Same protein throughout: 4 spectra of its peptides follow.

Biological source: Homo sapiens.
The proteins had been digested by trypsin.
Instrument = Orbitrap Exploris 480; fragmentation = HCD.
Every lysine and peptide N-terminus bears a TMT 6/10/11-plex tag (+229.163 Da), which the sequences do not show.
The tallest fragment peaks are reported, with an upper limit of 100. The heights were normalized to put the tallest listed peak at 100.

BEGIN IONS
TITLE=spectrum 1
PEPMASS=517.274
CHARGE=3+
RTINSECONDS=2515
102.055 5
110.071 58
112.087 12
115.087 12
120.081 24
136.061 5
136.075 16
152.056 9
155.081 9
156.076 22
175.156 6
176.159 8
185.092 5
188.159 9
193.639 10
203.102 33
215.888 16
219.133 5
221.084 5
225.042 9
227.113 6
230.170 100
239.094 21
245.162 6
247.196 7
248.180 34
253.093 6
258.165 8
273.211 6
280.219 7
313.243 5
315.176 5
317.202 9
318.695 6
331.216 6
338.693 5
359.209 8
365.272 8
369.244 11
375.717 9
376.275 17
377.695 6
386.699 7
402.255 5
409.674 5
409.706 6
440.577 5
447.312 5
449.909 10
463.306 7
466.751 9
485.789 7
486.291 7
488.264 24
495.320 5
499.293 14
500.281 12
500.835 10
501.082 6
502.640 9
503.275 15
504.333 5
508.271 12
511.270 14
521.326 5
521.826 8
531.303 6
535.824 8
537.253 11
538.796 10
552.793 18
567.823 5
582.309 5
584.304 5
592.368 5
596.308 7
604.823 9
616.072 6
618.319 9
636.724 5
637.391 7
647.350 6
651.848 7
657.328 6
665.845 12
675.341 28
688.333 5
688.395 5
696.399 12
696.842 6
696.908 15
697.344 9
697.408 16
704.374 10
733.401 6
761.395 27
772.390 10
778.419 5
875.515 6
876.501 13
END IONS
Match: RMFGGPGTASRPS
Estimated probability: 99%
Peaks accounted for: 203.10 [y2 +PS], 618.32 [y6], 675.34 [y7 +G], 772.39 [y8 +P], 386.70 [y8++], 193.64 [b1++ +R], 778.42 [b5], 466.75 [b7++ +PG], 552.79 [b9++ +TA], 596.31 [b10++ +S], 185.09 [y2-H2O], 657.33 [y7-H2O], 377.70 [y8-H2O++], 500.28 [b2-NH3], 647.35 [b3-NH3], 704.37 [b4-NH3], 761.40 [b5-NH3], 508.27 [b8-H2O++], 665.85 [b11-NH3++], 511.27 [precursor-H2O+++], 315.18 [int ASR], 112.09 [immonium R-NH3], 120.08 [immonium F], 230.17 [tag ion]

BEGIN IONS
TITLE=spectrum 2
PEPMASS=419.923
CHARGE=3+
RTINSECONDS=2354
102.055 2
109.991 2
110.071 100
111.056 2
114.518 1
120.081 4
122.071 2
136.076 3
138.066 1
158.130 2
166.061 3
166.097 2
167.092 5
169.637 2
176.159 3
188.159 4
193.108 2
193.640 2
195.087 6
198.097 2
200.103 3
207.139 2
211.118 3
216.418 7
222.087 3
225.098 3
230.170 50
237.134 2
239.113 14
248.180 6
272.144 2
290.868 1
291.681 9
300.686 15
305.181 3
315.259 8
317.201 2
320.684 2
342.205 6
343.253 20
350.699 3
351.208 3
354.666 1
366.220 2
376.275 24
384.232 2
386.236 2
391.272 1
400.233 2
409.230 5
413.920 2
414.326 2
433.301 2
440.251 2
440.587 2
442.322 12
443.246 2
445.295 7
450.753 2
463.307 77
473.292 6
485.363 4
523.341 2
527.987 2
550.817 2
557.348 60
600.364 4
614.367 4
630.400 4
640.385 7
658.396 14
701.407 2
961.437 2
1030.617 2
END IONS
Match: LVDTHSK
Estimated probability: 99%
Peaks accounted for: 376.28 [y1 +K], 463.31 [y2 +S], 600.36 [y3 +H], 300.69 [y3++], 701.41 [y4 +T], 351.21 [y4++], 343.25 [b1 +L], 442.32 [b2 +V], 557.35 [b3 +D], 658.40 [b4 +T], 445.30 [y2-H2O], 291.68 [y3-H2O++], 342.21 [y4-H2O++], 640.39 [b4-H2O], 315.26 [a1], 414.33 [a2], 630.40 [a4], 413.92 [precursor-H2O+++], 211.12 [int TH-CO], 225.10 [int HS], 239.11 [int TH], 110.07 [immonium H], 230.17 [tag ion]

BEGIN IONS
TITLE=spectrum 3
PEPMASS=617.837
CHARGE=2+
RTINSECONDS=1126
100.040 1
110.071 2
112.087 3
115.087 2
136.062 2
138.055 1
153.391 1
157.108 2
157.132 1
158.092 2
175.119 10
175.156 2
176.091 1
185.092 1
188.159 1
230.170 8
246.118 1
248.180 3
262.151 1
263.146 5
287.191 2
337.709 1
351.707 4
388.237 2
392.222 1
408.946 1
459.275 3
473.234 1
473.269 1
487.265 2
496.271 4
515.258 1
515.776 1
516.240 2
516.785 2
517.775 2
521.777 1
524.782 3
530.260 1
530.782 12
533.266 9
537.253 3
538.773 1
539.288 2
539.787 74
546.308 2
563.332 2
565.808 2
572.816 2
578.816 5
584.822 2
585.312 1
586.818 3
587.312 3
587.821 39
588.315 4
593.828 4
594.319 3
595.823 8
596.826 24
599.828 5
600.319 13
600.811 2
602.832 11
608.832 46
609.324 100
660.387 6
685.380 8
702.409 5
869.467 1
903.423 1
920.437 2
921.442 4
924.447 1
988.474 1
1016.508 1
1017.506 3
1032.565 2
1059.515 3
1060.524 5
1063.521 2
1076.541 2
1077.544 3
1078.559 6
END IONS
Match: GTASRPSSSR
Estimated probability: 99%
Peaks accounted for: 175.12 [y1 +R], 262.15 [y2 +S], 533.27 [y5 +PSS], 287.19 [b1 +G], 388.24 [b2 +T], 459.28 [b3 +A], 546.31 [b4 +S], 702.41 [b5 +R], 351.71 [b5++], 487.27 [b8++ +PSS], 530.78 [b9++ +S], 157.11 [y1-H2O], 158.09 [y1-NH3], 515.26 [y5-H2O], 516.24 [y5-NH3], 685.38 [b5-NH3], 869.47 [b7-NH3], 521.78 [b9-H2O++], 608.83 [precursor-H2O++], 609.32 [precursor-NH3++], 185.09 [int PS], 112.09 [immonium R-NH3], 230.17 [tag ion]

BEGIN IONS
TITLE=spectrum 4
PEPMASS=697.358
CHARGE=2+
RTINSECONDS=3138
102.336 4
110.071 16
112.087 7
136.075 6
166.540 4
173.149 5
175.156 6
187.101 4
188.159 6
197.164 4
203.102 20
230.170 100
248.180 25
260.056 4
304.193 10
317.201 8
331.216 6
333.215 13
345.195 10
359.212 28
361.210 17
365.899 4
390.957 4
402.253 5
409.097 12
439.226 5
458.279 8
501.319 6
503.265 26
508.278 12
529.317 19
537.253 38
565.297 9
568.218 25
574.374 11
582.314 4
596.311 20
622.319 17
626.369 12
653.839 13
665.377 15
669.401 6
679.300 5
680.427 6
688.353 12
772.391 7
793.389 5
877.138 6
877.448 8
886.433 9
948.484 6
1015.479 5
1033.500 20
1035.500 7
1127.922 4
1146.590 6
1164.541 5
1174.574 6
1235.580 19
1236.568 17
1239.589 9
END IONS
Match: MFGGPGTASRPS
Estimated probability: 99%
Peaks accounted for: 203.10 [y2 +PS], 772.39 [y8], 886.43 [y10 +GG], 1033.50 [y11 +F], 361.21 [b1 +M], 508.28 [b2 +F], 565.30 [b3 +G], 622.32 [b4 +G], 877.45 [b7 +PGT], 948.48 [b8 +A], 1035.50 [b9 +S], 596.31 [b10++ +R], 1015.48 [y11-H2O], 1174.57 [b10-NH3], 333.22 [a1], 688.35 [precursor-H2O++], 112.09 [immonium R-NH3], 230.17 [tag ion]

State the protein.
Vimentin (VIM, P08670).

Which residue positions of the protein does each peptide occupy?
RMFGGPGTASRPS (13-25), MFGGPGTASRPS (14-25), GTASRPSSSR (19-28), LVDTHSK (433-439).

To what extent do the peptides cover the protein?
covered=23; length=466 residues; coverage=5%